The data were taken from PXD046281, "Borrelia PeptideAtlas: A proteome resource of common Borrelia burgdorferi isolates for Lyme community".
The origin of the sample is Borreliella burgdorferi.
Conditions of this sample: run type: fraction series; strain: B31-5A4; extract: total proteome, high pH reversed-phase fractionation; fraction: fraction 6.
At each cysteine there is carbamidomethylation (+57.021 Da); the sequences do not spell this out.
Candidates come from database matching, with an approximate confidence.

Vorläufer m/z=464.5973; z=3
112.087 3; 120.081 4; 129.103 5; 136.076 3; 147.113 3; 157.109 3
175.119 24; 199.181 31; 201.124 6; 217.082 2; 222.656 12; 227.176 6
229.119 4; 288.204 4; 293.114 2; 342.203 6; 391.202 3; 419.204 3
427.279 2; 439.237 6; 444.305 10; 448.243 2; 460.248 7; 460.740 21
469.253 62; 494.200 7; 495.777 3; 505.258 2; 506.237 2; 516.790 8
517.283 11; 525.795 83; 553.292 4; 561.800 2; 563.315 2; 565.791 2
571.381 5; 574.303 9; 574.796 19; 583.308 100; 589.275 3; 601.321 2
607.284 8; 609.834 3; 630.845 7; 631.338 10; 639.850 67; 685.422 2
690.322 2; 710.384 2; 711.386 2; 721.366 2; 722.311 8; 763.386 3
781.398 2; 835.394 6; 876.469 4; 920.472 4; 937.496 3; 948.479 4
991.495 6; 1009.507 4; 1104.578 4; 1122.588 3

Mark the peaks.
112.087 -> imm(R-NH3); 157.109 -> y1-H2O; 175.119 -> y1; 199.181 -> a2; 227.176 -> b2; 288.204 -> y2; 574.303 -> y9-H2O++; 574.796 -> y9-NH3++; 583.308 -> y9++; 630.845 -> y10-H2O++; 631.338 -> y10-NH3++; 639.850 -> y10++; 991.495 -> b8; 1104.578 -> b9

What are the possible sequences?
LIKPN(+0.98)KN(+0.98)T(+79.97)IIR, probability 0.85

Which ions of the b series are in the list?
b2, b8 and b9.

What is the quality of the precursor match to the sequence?
The calculated m/z comes out at 464.5934, for an error of +8.3 ppm.

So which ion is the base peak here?
The ion y9++ accounts for m/z 583.308: the last 9 residues (KPNKNTIIR), charge 2+.